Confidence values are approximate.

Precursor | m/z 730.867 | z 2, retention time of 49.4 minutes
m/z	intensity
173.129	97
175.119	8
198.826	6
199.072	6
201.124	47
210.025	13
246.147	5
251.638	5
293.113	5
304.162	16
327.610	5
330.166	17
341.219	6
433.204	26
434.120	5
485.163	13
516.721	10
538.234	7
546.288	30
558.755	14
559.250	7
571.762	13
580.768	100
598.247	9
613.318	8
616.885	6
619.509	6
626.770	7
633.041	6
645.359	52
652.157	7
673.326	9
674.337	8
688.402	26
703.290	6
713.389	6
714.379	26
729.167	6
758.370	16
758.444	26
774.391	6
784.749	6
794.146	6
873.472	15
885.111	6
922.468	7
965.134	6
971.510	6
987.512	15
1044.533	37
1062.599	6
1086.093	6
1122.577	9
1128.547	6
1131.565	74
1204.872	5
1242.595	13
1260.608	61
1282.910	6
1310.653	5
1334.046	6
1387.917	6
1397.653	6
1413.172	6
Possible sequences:
- SIESGNDIVIEER (prob. 99%)
PTMs: none; Formula: C60H101N17O25; Bond coverage: 11 of 12; Species: Dehalococcoides mccartyi; Precursor neutral mass: 1459.719 Da; Residues the ladder does not order: S1-I2
Annotated peaks: a2 at 173.129, y1 at 175.119, b2 at 201.124, y2 at 304.162, b3 at 330.166, y3 at 433.204, y4 at 546.288, y5 at 645.359, b7 at 703.290, y6 at 758.444, y7 at 873.472, y8 at 987.512, y9 at 1044.533, y10 at 1131.565, y11-H2O at 1242.595, y11 at 1260.608

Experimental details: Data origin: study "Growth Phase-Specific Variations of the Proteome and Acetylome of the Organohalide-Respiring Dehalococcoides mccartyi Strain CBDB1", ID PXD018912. The material is from Dehalococcoides mccartyi CBDB1. The digesting enzyme was trypsin.